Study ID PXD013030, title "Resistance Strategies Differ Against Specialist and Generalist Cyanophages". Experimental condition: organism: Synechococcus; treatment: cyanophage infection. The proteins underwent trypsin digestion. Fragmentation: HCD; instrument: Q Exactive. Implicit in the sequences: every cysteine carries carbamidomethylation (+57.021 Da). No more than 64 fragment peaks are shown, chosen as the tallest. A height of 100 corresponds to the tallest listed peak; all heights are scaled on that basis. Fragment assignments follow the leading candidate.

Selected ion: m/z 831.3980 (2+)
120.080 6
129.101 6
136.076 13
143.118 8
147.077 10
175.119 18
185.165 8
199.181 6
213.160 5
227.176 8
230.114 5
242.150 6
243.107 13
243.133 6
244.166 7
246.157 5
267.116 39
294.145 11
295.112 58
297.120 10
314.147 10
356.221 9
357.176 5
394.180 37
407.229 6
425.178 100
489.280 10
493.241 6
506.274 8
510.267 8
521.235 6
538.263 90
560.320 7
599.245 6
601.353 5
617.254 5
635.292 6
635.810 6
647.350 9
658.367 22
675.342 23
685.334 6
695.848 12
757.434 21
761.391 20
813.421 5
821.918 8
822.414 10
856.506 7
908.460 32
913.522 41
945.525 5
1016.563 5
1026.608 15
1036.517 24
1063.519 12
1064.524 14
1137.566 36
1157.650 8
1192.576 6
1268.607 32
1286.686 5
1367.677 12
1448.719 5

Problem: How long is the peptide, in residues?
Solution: Peptide length = 14 residues.

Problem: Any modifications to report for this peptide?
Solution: No, none to report.

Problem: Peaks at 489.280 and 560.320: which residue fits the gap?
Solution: A residue mass of 71.037, that of alanine (A), matches the observed gap of 71.040.

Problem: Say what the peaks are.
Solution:
ion	m/z
y1 +R	175.119
y4 +SLN	489.280
y5 +A	560.320
y6 +S	647.350
y7 +N	761.391
y8 +F	908.460
y9 +Q	1036.517
y10 +T	1137.566
y11 +M	1268.607
y12 +V	1367.677
b2 +MY	295.112
b3 +V	394.180
y12-H2O²⁺	675.342
a2	267.116
imm(F)	120.080
imm(Y)	136.076

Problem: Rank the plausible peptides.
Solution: MYVMTQFNSASLNR
Estimated probability: 99%

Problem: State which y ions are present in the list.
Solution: y1, y4, y5, y6, y7, y8, y9, y10, y11 and y12.

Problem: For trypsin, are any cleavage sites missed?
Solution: No missed cleavages.

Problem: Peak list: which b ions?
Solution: b2 and b3.